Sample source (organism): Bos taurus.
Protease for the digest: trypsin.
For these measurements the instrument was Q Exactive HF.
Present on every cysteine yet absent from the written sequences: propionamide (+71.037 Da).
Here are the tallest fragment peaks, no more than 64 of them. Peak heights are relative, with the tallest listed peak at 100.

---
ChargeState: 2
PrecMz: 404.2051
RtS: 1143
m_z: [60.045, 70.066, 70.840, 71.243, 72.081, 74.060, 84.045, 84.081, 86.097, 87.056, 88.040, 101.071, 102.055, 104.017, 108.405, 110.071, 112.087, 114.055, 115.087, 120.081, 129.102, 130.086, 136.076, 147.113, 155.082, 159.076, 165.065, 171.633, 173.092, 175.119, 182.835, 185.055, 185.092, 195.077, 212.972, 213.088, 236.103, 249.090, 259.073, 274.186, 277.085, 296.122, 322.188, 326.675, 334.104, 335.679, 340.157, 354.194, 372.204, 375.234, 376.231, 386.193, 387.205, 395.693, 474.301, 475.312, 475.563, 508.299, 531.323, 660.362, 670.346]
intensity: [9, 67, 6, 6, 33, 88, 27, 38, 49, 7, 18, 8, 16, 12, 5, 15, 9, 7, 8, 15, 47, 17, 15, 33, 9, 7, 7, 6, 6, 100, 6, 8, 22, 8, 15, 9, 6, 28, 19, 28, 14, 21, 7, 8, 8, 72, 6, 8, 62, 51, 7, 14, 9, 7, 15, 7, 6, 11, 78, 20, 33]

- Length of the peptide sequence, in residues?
  Length: 7 residues.

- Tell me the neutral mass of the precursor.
  806.396 Da; that is (m/z − 1.00728) times 2.

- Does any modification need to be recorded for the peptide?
  Yes. To report: oxidation on M1.

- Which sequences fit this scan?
  #1 M[Oxidation]EGVTVR (99%)

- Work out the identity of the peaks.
  y1 175.119
imm(T) 74.060
y5 531.323
precursor-CH4SO++ 372.204
y3 375.234
imm(V) 72.081
a2 249.090
y2 274.186
imm(E-H2O) 84.045
y6 660.362
b2-H2O 259.073
imm(E) 102.055
y4 474.301
b2 277.085
b2-CH4SO 213.088
imm(R-NH3) 112.087
b3 334.104
precursor-NH3++ 395.693

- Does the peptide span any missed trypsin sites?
  None present.